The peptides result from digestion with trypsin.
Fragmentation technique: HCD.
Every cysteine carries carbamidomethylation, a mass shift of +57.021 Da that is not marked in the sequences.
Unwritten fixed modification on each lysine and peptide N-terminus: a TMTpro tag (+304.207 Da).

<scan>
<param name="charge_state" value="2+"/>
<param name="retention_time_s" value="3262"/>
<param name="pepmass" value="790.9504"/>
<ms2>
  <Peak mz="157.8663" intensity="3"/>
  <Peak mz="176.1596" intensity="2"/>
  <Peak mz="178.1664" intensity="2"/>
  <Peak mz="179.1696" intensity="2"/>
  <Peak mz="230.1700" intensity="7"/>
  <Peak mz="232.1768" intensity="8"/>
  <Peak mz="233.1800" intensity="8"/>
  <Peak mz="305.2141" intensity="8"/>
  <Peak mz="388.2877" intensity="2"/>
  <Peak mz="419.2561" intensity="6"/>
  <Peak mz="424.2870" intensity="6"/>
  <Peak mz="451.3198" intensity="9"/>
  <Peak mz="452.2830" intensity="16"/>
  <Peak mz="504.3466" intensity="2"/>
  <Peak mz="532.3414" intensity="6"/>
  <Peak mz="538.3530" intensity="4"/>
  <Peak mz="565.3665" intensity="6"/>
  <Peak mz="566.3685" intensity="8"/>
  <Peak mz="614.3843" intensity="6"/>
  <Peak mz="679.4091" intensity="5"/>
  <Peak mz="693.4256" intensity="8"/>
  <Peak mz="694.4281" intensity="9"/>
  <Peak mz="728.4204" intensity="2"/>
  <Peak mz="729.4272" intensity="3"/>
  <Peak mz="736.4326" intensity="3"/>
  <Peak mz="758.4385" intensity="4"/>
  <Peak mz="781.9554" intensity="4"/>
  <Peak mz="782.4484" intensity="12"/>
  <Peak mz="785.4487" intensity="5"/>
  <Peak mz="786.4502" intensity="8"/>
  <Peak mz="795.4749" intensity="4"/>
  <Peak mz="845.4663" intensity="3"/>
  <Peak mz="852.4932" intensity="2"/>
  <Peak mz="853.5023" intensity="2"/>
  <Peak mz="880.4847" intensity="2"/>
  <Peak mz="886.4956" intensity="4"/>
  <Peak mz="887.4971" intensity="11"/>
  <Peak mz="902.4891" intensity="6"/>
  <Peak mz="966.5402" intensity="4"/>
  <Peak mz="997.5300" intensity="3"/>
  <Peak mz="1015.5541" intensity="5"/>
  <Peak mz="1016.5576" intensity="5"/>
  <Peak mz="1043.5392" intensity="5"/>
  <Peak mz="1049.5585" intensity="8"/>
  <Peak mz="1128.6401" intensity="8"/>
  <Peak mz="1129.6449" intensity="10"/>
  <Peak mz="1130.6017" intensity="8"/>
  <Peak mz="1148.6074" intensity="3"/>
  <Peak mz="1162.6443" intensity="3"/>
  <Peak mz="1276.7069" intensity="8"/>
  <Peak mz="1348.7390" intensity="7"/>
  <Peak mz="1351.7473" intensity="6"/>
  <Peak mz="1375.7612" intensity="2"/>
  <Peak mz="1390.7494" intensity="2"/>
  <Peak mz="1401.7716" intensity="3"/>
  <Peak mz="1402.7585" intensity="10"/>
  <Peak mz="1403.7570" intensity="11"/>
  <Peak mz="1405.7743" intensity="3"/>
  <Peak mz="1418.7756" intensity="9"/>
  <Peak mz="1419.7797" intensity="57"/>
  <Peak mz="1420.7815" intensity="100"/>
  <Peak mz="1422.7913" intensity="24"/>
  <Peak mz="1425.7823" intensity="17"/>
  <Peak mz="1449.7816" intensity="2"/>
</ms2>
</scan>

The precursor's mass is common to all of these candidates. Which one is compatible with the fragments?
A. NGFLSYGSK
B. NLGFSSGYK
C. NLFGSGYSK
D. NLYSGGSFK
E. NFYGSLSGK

C
Matched b and y fragment ions: 9 for A, 10 for B, 13 for C, 8 for D and 6 for E.

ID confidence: 0.99
Peak assignments:
451.3198  y1
305.2141  intact tag
1049.5585  y7
902.4891  y6
419.2561  b1
532.3414  b2
1043.5392  b7
679.4091  b3
1016.5576  a7 isotope
1015.5541  a7
758.4385  y4
538.3530  y2
1162.6443  y8
845.4663  y5
736.4326  b4
504.3466  a2
880.4847  b6
852.4932  a6